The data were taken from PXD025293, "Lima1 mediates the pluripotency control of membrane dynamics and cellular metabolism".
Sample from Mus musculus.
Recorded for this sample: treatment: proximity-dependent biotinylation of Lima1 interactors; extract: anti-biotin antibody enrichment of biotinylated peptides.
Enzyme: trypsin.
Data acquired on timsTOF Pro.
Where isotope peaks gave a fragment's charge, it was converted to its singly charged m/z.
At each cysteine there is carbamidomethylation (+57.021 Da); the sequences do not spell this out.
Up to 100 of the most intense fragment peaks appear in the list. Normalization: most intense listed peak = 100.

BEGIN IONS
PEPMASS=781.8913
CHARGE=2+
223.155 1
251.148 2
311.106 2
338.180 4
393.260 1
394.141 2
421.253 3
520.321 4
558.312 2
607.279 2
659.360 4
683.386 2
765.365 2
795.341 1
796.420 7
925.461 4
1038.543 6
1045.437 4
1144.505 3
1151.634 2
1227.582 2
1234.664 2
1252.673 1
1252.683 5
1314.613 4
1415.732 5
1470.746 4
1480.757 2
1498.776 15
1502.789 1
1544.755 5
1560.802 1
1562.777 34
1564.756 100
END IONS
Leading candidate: M(+15.99)YTILEHTFHVR
Posterior probability: 99%
Mods: oxidation on M1
Theoretical neutral mass: 1561.7711 Da
Precursor mass error: -2.0 ppm
Bonds covered: 8 of 11
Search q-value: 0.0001
Taxon: Mus musculus
Precursor neutral mass: 1561.768 Da
Order taken from the database: F9-R12
Labelled peaks: 311.106 is b2, 394.141 is b3-H2O, 558.312 is y4, 659.360 is y5, 796.420 is y6, 925.461 is y7, 1038.543 is y8, 1151.634 is y9, 1234.664 is y10-H2O, 1252.683 is y10, 1415.732 is y11, 1562.777 is prec